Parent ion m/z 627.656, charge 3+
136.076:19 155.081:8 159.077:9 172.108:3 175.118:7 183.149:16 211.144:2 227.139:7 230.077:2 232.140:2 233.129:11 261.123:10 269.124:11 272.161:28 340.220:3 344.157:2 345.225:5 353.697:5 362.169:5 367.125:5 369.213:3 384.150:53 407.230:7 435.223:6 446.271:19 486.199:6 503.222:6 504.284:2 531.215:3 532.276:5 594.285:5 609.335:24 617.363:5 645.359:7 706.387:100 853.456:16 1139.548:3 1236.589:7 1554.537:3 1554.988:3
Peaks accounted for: y6+ (706.387); internal PGND (384.150); b3+ (272.161); y5+ (609.335); y4+ (446.271); Imm-Y (136.076); internal PI-CO (183.149); y7+ (853.456); internal PGN (269.124); internal YP-CO (233.129); internal YP (261.123); b2+ (159.077); internal PG (155.081); y11+ (1236.589); y1+ (175.118); a4+ (407.230); b6+ (645.359); b4+ (435.223); internal PIPGND (594.285); internal PYT (362.169); y3+ (345.225); a6+ (617.363); y6++ (353.697); b5+ (532.276); y10+ (1139.548); y2+ (232.140); internal ND (230.077); internal PI (211.144); a5+ (504.284)
Candidates, best first:
1. TGLYPIPGNDFPYTLGR | very strong
Modified residues: none | Chemical formula: C88H129N21O25 | Theoretical neutral mass: 1879.9468 Da | Matched intensity: 90% | Bonds covered: 13 of 16 | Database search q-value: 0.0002 | Order taken from the database: T1-G2, G8-D10

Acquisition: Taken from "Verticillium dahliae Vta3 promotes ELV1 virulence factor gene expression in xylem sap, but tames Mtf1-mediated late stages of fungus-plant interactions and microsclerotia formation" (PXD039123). The analysed material came from Verticillium dahliae JR2. The sample: strain: JR2; material: mycelium; medium: potato dextrose medium; time: 5 days growth; extract: GFP-Trap pull-down eluate. Digest: trypsin. Data were collected on Q Exactive HF. Fragment peaks have been charge-reduced to 1+ wherever their charge could be determined.